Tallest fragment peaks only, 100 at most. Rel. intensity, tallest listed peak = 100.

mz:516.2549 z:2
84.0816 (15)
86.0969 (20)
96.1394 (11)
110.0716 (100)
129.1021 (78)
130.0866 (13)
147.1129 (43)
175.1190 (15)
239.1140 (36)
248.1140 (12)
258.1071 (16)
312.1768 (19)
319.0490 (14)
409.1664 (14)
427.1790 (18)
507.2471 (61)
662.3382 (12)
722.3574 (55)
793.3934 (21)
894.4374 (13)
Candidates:
1. HTAPPSEHR: 0.99
Mods: none; Elemental formula: C43H66N16O14; Theoretical neutral mass: 1030.4944 Da; Matched intensity: 55%; Bonds covered: 5 of 8; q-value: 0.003; Order not shown by the fragments: P4-E7
Peak assignments:
110.0716 imm H
175.1190 y1
239.1140 b2
312.1768 y2
507.2471 precursor-H2O 2+
722.3574 y6
793.3934 y7
894.4374 y8

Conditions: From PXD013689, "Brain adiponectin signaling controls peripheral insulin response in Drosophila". Origin (species): Drosophila melanogaster. Conditions of this sample: material: whole larvae lysate; extract: anti-Myc immunoprecipitation. The sample was digested using trypsin. The instrument used was Q Exactive.